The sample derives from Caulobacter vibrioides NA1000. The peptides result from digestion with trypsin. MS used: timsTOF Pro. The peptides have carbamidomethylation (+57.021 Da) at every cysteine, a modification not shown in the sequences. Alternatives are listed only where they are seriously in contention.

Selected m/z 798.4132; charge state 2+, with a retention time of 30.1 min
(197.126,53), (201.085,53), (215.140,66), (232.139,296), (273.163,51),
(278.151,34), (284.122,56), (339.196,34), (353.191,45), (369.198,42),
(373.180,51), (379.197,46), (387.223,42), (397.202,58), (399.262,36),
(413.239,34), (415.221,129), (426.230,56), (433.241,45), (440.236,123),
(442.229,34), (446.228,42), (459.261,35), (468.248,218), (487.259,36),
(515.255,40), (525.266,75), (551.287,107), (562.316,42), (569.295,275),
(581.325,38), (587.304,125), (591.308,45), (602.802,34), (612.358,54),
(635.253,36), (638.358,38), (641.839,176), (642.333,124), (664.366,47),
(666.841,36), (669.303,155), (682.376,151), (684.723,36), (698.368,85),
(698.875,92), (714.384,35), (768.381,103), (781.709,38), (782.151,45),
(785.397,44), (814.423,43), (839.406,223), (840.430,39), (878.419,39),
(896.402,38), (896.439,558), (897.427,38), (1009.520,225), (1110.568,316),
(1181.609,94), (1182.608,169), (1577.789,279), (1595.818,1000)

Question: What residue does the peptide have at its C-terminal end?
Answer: It is arginine (R).

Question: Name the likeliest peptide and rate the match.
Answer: EALTATLGAVNDAHGR (confident)

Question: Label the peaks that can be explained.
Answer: b2+ at 201.09; internal LT at 215.14; y2+ at 232.14; y3+ at 369.20; a4+ at 387.22; b4-H2O+ at 397.20; b4+ at 415.22; y4+ at 440.24; b5-H2O+ at 468.25; b6-H2O+ at 569.30; b6+ at 587.30; y12++ at 591.31; y13++ at 641.84; y6+ at 669.30; b7-H2O+ at 682.38; y14++ at 698.37; y14++ isotope at 698.88; y7+ at 768.38; y8+ at 839.41; y9-H2O+ at 878.42; y9+ at 896.44; y10+ at 1009.52; y11+ at 1110.57; y12+ at 1181.61; p+ at 1595.82